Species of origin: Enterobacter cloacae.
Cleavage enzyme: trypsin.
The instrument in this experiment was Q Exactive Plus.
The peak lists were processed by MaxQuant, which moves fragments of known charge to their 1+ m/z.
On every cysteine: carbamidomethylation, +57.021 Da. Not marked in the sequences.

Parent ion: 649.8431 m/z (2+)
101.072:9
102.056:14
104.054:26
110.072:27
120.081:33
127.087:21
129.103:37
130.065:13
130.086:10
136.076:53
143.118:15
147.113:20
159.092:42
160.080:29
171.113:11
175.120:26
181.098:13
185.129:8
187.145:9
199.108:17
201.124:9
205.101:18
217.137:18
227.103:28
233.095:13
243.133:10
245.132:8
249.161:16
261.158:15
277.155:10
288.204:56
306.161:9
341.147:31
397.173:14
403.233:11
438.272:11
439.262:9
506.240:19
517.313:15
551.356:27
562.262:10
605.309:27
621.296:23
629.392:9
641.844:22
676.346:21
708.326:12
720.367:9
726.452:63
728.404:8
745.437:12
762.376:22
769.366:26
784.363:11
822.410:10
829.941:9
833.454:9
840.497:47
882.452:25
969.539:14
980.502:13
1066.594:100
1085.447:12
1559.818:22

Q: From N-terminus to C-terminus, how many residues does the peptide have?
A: It has 11 residues.

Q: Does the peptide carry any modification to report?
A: Negative.

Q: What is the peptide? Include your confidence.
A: MTPENPLLDLR (0.99)

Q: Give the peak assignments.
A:
1066.594: y9
726.452: y6
288.204: y2
840.497: y7
341.147: int. PEN
104.054: Imm-M
175.120: y1
205.101: a2
102.056: Imm-E
969.539: y8
233.095: b2
438.272: int. NPLL
403.233: y3

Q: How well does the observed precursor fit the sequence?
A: Error +1.3 ppm vs. calculated m/z 649.8423.

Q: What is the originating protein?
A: Bifunctional chorismate mutase/prephenate dehydratase (WP5S18C02_36960, A0A6S5K177), residues 1 to 11 (other genes whose proteins hold it: 4).

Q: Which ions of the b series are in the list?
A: b2.

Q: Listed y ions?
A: y1, y2, y3, y6, y7, y8 and y9.